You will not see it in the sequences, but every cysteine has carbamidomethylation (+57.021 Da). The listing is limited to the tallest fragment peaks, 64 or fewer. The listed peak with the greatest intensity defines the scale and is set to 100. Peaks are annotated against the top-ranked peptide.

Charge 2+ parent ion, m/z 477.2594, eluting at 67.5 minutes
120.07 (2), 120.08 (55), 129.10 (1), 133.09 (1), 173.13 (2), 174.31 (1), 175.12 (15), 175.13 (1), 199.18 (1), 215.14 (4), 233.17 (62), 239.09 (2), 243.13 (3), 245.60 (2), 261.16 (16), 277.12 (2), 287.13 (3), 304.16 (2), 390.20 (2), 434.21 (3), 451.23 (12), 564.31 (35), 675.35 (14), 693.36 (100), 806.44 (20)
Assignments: 175.12 y(1); 304.16 y(2); 451.23 y(3); 564.31 y(4); 693.36 y(5); 806.44 y(6); 261.16 b(2); 390.20 b(3); 287.13 y(2)-NH3; 434.21 y(3)-NH3; 675.35 y(5)-H2O; 233.17 a(2); 215.14 int. LE-CO; 243.13 int. LE; 277.12 int. FE; 120.08 imm F
Assignment: FLELFER (confidence 99%)
Cleavages seen: 6 of 6 | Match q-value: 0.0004 | Neutral mass: 952.504 Da | Stretches of unproven order: none

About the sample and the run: Proteins were proteolysed with trypsin. Which instrument and fragmentation? Q Exactive and HCD.